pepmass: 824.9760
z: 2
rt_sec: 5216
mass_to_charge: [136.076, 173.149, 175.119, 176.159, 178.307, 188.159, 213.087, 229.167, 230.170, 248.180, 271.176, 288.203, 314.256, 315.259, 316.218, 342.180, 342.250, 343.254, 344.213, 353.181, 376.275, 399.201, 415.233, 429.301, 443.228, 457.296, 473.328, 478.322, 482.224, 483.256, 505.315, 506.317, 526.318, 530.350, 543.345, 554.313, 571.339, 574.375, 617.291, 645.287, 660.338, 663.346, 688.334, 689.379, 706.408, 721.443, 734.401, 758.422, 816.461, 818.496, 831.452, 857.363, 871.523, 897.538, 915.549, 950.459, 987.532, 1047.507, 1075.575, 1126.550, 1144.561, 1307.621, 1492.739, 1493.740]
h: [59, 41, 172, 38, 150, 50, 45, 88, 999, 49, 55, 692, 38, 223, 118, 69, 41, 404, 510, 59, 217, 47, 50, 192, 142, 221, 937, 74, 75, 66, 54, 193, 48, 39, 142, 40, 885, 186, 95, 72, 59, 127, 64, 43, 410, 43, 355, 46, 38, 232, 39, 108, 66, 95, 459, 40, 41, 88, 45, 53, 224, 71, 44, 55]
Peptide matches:
1) [+229.1629]-NLNYPPFTPK[+229.1629] (confidence 0.99)
PTMs: a TMT 6/10/11-plex tag on the N-terminus and a TMT 6/10/11-plex tag on K10
Formula: C73[13C]8H123N15[15N]2O19
Calculated mass: 1647.9390 Da
Precursor mass error: -1.0 ppm
Matched intensity: 61%
Bond coverage: 9 of 9
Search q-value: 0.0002
Explained peaks: Y immonium (136.076) | cleaved tag (230.170) | a(1) (316.218) | internal PPF (342.180) | b(1) (344.213) | y(1) (376.275) | a(2) (429.301) | internal PPFT (443.228) | b(2) (457.296) | y(2) (473.328) | a(3) (543.345) | b(3)-NH3 (554.313) | b(3) (571.339) | y(3) (574.375) | a(4) (706.408) | y(4) (721.443) | b(4) (734.401) | precursor-NH3²⁺ (816.461) | y(5) (818.496) | b(5) (831.452) | y(6)-H2O (897.538) | y(6) (915.549) | b(7) (1075.575)

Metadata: The sample analysed here came from Mus musculus. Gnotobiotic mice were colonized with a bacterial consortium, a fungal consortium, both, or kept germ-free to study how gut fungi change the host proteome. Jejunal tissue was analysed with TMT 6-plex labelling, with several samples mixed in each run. The sample: material: jejunal tissue. Digestion protease: trypsin. Instrument: Orbitrap Fusion Lumos; fragmentation: HCD.